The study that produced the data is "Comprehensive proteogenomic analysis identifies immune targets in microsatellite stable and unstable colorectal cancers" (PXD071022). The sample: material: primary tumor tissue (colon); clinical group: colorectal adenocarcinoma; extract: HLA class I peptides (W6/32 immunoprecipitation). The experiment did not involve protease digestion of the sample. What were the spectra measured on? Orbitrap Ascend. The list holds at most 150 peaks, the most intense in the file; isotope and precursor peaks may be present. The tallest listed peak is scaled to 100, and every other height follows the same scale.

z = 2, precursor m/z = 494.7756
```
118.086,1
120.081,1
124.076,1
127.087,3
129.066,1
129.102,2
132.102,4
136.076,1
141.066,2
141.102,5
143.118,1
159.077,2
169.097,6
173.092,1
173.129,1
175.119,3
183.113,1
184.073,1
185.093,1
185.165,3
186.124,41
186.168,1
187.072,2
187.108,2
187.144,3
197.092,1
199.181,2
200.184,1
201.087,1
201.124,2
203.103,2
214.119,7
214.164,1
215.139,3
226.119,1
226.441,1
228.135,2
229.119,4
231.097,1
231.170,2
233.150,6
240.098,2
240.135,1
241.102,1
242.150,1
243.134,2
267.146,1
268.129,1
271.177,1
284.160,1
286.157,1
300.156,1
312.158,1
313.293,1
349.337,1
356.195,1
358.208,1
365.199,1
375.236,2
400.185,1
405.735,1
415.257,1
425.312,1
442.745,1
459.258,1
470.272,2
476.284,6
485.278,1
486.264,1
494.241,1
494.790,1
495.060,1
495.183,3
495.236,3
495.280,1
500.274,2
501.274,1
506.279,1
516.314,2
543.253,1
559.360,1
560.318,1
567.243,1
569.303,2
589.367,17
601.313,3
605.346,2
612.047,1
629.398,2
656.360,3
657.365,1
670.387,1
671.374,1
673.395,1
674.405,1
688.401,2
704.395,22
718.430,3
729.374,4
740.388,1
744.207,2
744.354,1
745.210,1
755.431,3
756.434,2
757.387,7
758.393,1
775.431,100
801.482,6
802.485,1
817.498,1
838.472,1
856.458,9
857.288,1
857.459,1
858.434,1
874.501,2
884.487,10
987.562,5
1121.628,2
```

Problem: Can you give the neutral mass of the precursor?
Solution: It comes to 987.537 Da, via (m/z − 1.00728) × 2.

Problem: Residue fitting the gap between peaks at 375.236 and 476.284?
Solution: The gap is 101.048, which matches threonine (T), residue mass 101.048.

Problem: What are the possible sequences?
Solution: NVADLTSLR
Conf.: very high, 99%

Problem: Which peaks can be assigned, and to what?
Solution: 175.119 = y1, 375.236 = y3, 476.284 = y4, 589.367 = y5, 704.395 = y6, 775.431 = y7, 874.501 = y8, 214.119 = b2, 400.185 = b4, 271.177 = y2-NH3, 358.208 = y3-NH3, 459.258 = y4-NH3, 197.092 = b2-NH3, 267.146 = b3-H2O, 268.129 = b3-NH3, 186.124 = a2, 486.264 = precursor-NH3 2+, 159.077 = internal-AD-CO, 173.129 = internal-SL-CO, 183.113 = internal-SL-H2O, 187.072 = internal-AD, 187.144 = internal-LT-CO, 201.124 = internal-SL, 215.139 = internal-LT, 229.119 = internal-DL, 300.156 = internal-ADL, 415.257 = internal-LTSL

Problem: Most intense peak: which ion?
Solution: Assignment for m/z 775.431: y7, i.e. the last 7 residues (ADLTSLR), charge 1+.

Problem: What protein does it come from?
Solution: Proteasome activator complex subunit 2 (PSME2, Q9UL46), residues 53 to 61.

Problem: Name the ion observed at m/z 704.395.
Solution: That peak, m/z 704.395, is y6: the last 6 residues (DLTSLR), charge 1+.

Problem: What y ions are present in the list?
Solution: y1, y3, y4, y5, y6, y7 and y8.